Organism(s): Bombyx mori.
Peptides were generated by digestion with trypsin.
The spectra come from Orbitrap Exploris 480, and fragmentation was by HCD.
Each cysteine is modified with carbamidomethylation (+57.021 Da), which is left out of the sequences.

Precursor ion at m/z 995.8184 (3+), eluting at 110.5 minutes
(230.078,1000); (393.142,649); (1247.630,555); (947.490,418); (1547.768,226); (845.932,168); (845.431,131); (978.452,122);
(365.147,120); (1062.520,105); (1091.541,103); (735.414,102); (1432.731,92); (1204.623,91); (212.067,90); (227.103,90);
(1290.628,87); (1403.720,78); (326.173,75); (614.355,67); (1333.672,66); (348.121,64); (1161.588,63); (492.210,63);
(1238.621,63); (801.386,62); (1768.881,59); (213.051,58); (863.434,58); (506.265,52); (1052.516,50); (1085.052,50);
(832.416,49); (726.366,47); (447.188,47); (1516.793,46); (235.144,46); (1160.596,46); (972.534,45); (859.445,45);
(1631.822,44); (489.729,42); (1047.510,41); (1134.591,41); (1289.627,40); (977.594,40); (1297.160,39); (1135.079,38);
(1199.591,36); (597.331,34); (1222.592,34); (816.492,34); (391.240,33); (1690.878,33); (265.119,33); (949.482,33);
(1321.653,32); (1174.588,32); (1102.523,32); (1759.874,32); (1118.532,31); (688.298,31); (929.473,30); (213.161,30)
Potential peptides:
  DNYVPEVSALEHDIIEVDPDTKDMLK, probability 0.99
Mods: none
Elemental formula: C130H205N31O47S
Mass error: +0.3 ppm
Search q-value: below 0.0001
Protein: Small ribosomal subunit protein eS17 (RpS17, Q5UAM5)
Protein positions: 82-107
Observed mass: 2984.433 Da
Explained peaks: b2-H2O at 212.067, b2-NH3 at 213.051, internal PE at 227.103, b2 at 230.078, internal VPE at 326.173, a3 at 365.147, y3 at 391.240, b3 at 393.142, b4 at 492.210, y4 at 506.265, internal PDTKDM at 688.298, y6 at 735.414, y7-H2O at 832.416, y8-H2O at 929.473, y8 at 947.490, y16++ at 949.482, y9 at 1062.520, y19++ at 1085.052, y20++ at 1134.591, y10 at 1161.588, y22-H2O++ at 1238.621, y22++ at 1247.630, y11 at 1290.628, y23++ at 1297.160, y12 at 1403.720, y13 at 1516.793, y14 at 1631.822, y15 at 1768.881